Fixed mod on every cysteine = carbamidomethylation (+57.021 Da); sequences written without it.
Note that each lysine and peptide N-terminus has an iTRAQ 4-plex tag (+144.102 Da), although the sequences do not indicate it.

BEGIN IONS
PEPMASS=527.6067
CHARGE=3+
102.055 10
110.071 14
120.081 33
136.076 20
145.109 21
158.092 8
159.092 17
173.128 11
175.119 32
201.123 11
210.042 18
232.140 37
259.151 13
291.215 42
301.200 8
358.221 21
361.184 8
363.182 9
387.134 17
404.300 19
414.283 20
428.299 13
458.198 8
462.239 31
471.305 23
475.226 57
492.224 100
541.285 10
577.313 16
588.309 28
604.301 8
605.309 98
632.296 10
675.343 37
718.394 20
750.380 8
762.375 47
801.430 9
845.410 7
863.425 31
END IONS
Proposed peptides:
1. SMELLTSSLNEGR	0.99
Modifications: only the fixed ones
Molecular formula: C62[13C]3H113N18[15N]O24S
Intensity explained: 64%
Bond coverage: 11 of 12
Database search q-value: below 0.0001
Residues the ladder does not order: E11-G12
Annotation:
imm E 102.06
cleaved tag 145.11
y1-NH3 158.09
SL-CO internal 173.13
y1 175.12
SL internal 201.12
b1 232.14
y3 361.18
b2 363.18
y4-NH3 458.20
y4 475.23
b3 492.22
a4 577.31
y5 588.31
b4 605.31
y6 675.34
b5 718.39
y7 762.38
b6-H2O 801.43
y8-H2O 845.41
y8 863.43

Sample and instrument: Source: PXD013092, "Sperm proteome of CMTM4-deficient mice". Source organism: Mus musculus. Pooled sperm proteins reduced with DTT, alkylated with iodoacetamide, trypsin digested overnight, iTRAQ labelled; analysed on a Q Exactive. Sample details: material: sperm; itraq mix: Cmtm4 knockout and wild type. The peptides come from proteins digested with trypsin. Run on Q Exactive.